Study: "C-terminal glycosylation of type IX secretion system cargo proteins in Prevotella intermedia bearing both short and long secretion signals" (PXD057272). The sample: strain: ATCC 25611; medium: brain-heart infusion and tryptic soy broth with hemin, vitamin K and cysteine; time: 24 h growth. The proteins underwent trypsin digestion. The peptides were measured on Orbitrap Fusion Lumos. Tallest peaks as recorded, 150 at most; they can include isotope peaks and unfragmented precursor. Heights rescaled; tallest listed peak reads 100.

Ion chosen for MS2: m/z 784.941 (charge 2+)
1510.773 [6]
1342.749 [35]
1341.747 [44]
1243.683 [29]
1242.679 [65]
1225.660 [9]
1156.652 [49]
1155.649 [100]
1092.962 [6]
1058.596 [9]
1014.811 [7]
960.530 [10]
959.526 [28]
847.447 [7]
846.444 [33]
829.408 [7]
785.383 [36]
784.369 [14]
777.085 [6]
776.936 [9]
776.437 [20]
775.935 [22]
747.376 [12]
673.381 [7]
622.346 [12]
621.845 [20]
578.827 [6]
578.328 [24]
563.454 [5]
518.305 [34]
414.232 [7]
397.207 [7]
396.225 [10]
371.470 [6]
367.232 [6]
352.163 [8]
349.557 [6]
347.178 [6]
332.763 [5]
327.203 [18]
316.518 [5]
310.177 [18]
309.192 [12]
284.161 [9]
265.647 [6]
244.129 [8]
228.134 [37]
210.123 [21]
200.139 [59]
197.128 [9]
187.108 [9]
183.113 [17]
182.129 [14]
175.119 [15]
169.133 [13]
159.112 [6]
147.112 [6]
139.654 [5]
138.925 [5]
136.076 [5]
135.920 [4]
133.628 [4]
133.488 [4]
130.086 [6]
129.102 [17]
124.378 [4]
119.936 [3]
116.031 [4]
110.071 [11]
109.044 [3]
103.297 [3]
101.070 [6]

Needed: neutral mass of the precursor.
Result 1567.867 Da; calc: (m/z − 1.00728) × 2.

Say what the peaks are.
175.119 -> y1, 518.305 -> y4, 747.376 -> y6, 846.444 -> y7, 959.526 -> y8, 1058.596 -> y9, 1155.649 -> y10, 578.328 -> y10++, 1242.679 -> y11, 621.845 -> y11++, 1341.747 -> y12, 228.134 -> b2, 327.203 -> b3, 414.232 -> b4, 1225.660 -> y11-NH3, 210.123 -> b2-H2O, 309.192 -> b3-H2O, 310.177 -> b3-NH3, 396.225 -> b4-H2O, 397.207 -> b4-NH3, 101.070 -> a1, 200.139 -> a2, 775.935 -> prec-H2O++, 159.112 -> int. VS-CO, 169.133 -> int. PV-CO, 187.108 -> int. VS, 197.128 -> int. PV, 244.129 -> int. DK, 284.161 -> int. VSP, 578.827 -> y10++ isotope, 622.346 -> y11++ isotope, 776.437 -> prec-H2O++ isotope, 776.936 -> prec-H2O++ 2nd isotope, 847.447 -> y7 isotope, 960.530 -> y8 isotope, 1156.652 -> y10 isotope, 1243.683 -> y11 isotope, 1342.749 -> y12 isotope

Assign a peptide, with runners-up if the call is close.
QVVSPVLVNDKNTR (0.99)